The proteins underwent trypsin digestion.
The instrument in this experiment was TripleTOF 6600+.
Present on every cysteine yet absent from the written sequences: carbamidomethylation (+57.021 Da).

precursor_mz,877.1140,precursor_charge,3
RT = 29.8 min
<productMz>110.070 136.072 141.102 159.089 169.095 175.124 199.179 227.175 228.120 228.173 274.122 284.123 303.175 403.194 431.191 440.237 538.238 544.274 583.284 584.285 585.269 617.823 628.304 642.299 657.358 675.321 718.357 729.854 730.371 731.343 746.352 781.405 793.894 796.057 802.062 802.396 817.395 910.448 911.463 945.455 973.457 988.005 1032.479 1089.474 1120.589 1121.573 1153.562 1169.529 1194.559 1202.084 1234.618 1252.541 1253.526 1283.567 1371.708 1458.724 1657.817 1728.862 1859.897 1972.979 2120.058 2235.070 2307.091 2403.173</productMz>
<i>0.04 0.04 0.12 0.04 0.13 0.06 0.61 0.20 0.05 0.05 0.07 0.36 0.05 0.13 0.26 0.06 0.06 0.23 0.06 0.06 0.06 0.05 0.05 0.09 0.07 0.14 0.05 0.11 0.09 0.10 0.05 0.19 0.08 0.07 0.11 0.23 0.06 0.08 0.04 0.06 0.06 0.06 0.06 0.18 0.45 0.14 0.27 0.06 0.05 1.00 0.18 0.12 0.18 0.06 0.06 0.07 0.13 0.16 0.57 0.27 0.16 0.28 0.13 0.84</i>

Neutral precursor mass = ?
2628.320 Da, obtained as 3 × (m/z − 1.00728).

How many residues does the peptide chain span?
Residue count: 23.

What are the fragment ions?
110.070 [H immonium], 199.179 [a2], 227.175 [b2], 274.122 [internal MAA], 284.123 [internal PAD], 303.175 [y2], 431.191 [internal PADF], 440.237 [y3], 544.274 [internal PADFI], 617.823 [y10^2], 657.358 [b6], 675.321 [internal PADFIM], 729.854 [y12^2], 781.405 [y6], 793.894 [y13^2], 910.448 [y7], 1120.589 [y9], 1153.562 [y20^2], 1202.084 [y21^2], 1234.618 [y10], 1371.708 [y11], 1458.724 [y12], 1657.817 [y14], 1728.862 [y15], 1859.897 [y16], 1972.979 [y17], 2120.058 [y18], 2235.070 [y19], 2403.173 [y21]

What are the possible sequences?
LIPADFIMAAQSHNPIENNLHQR (99%)

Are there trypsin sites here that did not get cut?
Zero.

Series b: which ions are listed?
b2 and b6.

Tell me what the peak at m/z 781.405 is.
m/z 781.405 is labelled y6, which refers to the last 6 residues (NNLHQR), charge 1+.